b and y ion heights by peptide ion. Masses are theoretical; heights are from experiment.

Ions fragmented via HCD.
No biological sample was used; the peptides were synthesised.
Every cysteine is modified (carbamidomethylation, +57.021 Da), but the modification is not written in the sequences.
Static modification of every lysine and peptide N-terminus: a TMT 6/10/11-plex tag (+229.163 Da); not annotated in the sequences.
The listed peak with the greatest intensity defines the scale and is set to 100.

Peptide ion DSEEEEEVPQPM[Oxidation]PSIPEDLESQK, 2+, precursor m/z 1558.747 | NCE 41
mz[1077.442] = 100 <b7>
mz[948.400] = 71 <b6>
mz[819.357] = 54 <b5>
mz[591.366] = 48 <y3>
mz[690.314] = 44 <b4>
mz[376.276] = 42 <y1>
mz[345.197] = 41 <b1>
mz[561.272] = 37 <b3>
mz[1174.615] = 37 <y8>
mz[833.493] = 24 <y5>
mz[1176.511] = 23 <b8>
mz[504.334] = 20 <y2>
mz[432.229] = 19 <b2>
mz[720.409] = 13 <y4>
mz[1287.699] = 4 <y9>
mz[1471.784] = 4 <y11>

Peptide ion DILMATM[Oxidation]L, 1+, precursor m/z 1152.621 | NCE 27
mz[773.443] = 100 <b5>
mz[702.406] = 91 <b4>
mz[571.365] = 72 <b3>
mz[874.491] = 70 <b6>
mz[458.281] = 28 <b2>
mz[1021.526] = 28 <b7>
mz[345.197] = 14 <b1>
mz[380.185] = 4 <y3>
mz[279.137] = 3 <y2>
mz[582.263] = 3 <y5>
mz[695.347] = 3 <y6>

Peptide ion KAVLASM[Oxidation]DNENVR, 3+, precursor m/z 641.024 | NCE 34
mz[379.270] = 100 <b3(2+)>
mz[329.736] = 84 <b2(2+)>
mz[631.316] = 65 <y5>
mz[435.812] = 63 <b4(2+)>
mz[175.119] = 52 <y1>
mz[471.331] = 40 <b5(2+)>
mz[294.218] = 35 <b1(2+)>
mz[514.847] = 23 <b6(2+)>
mz[388.230] = 22 <y3>
mz[746.343] = 16 <y6>
mz[757.534] = 13 <b3>
mz[658.465] = 12 <b2>
mz[870.618] = 9 <b4>
mz[274.187] = 8 <y2>
mz[941.655] = 7 <b5>
mz[517.273] = 6 <y4>
mz[645.878] = 3 <b8(2+)>

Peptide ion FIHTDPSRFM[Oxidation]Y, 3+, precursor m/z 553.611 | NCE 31
mz[490.323] = 100 <b2>
mz[422.232] = 88 <b5(2+)>
mz[816.371] = 66 <y6>
mz[314.194] = 46 <b3(2+)>
mz[377.239] = 39 <b1>
mz[364.718] = 20 <b4(2+)>
mz[627.382] = 16 <b3>
mz[408.689] = 15 <y6(2+)>
mz[931.398] = 10 <y7>
mz[1032.446] = 9 <y8>
mz[843.456] = 6 <b5>
mz[719.318] = 5 <y5>
mz[182.081] = 4 <y1>
mz[585.256] = 2 <y9(2+)>
mz[592.325] = 2 <b8(2+)>
mz[329.117] = 1 <y2>
mz[514.274] = 1 <b7(2+)>
mz[665.859] = 1 <b9(2+)>
mz[739.377] = 1 <b10(2+)>

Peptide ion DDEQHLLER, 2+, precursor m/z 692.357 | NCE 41
mz[717.325] = 100 <b4>
mz[175.119] = 80 <y1>
mz[427.696] = 50 <b5(2+)>
mz[460.224] = 36 <b2>
mz[589.267] = 31 <b3>
mz[854.384] = 29 <b5>
mz[924.490] = 26 <y7>
mz[1039.517] = 18 <y8>
mz[345.197] = 16 <b1>
mz[795.447] = 11 <y6>
mz[530.330] = 10 <y4>
mz[667.389] = 9 <y5>
mz[417.246] = 8 <y3>
mz[484.238] = 8 <b6(2+)>
mz[967.468] = 8 <b6>
mz[304.162] = 7 <y2>
mz[605.301] = 3 <b8(2+)>
mz[1080.552] = 3 <b7>
mz[540.780] = 2 <b7(2+)>

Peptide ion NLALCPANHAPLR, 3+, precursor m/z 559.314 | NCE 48
mz[528.334] = 100 <b3>
mz[457.297] = 82 <b2>
mz[344.213] = 51 <b1>
mz[175.119] = 41 <y1>
mz[641.418] = 29 <b4>
mz[385.256] = 25 <y3>
mz[456.293] = 24 <y4>
mz[593.352] = 9 <y5>
mz[707.395] = 7 <y6>
mz[875.485] = 7 <y8>
mz[801.449] = 6 <b5>
mz[288.203] = 4 <y2>
mz[778.432] = 4 <y7>
mz[297.180] = 3 <y5(2+)>

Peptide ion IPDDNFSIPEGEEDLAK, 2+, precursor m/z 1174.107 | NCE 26
mz[343.254] = 100 <b1>
mz[1216.626] = 89 <y9>
mz[670.361] = 59 <b4>
mz[1131.588] = 55 <b8>
mz[560.397] = 43 <y3>
mz[1002.984] = 39 <y16(2+)>
mz[555.334] = 35 <b3>
mz[376.276] = 23 <y1>
mz[990.531] = 15 <y7>
mz[447.313] = 13 <y2>
mz[931.472] = 11 <b6>
mz[1018.504] = 11 <b7>
mz[1677.853] = 10 <y13>
mz[675.424] = 7 <y4>
mz[784.404] = 6 <b5>
mz[804.466] = 6 <y5>
mz[1416.742] = 6 <y11>
mz[1329.710] = 5 <y10>
mz[1357.684] = 5 <b10>
mz[1787.817] = 4 <b14>
mz[1563.810] = 3 <y12>

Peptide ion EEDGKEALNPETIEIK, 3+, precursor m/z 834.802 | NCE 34
mz[722.888] = 100 <b9(2+)>
mz[665.866] = 39 <b8(2+)>
mz[376.276] = 37 <y1>
mz[609.324] = 37 <b7(2+)>
mz[603.282] = 35 <b3>
mz[1058.630] = 32 <y7>
mz[618.402] = 31 <y3>
mz[489.360] = 29 <y2>
mz[573.806] = 27 <b6(2+)>
mz[832.534] = 24 <y5>
mz[835.935] = 24 <b11(2+)>
mz[731.486] = 16 <y4>
mz[1007.523] = 14 <b14(2+)>
mz[950.561] = 13 <y13(2+)>
mz[1172.672] = 12 <y8>
mz[359.213] = 10 <b1>
mz[886.459] = 10 <b12(2+)>
mz[529.818] = 7 <y7(2+)>
mz[488.255] = 6 <b2>
mz[961.577] = 6 <y6>
mz[509.284] = 5 <b5(2+)>
mz[771.414] = 5 <b10(2+)>
mz[1444.768] = 5 <b9>
mz[943.001] = 4 <b13(2+)>
mz[1064.065] = 3 <b15(2+)>
mz[1146.604] = 3 <b6>
mz[1217.641] = 3 <b7>
mz[586.840] = 2 <y8(2+)>
mz[1072.596] = 2 <y15(2+)>
mz[1285.756] = 2 <y9>
mz[1330.725] = 2 <b8>
mz[1017.562] = 1 <b5>
mz[1356.794] = 1 <y10>

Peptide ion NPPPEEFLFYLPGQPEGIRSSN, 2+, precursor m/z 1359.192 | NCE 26
mz[1187.589] = 100 <y21(2+)>
mz[344.213] = 96 <b1>
mz[1141.560] = 25 <y11>
mz[859.427] = 13 <y8>
mz[441.266] = 12 <b2>
mz[633.331] = 9 <y6>
mz[764.414] = 5 <b5>
mz[1254.644] = 5 <y12>
mz[893.457] = 4 <b6>
mz[1139.063] = 4 <y20(2+)>
mz[1576.825] = 4 <b11>
mz[1153.609] = 3 <b8>
mz[463.226] = 2 <y4>
mz[1040.525] = 2 <b7>
mz[1090.537] = 2 <y19(2+)>
mz[1206.134] = 2 <b19(2+)>
mz[1300.677] = 2 <b9>
mz[1417.707] = 2 <y13>
mz[1463.741] = 2 <b10>
mz[538.319] = 1 <b3>
mz[1044.507] = 1 <y10>
mz[1293.166] = 1 <b21(2+)>
mz[1564.775] = 1 <y14>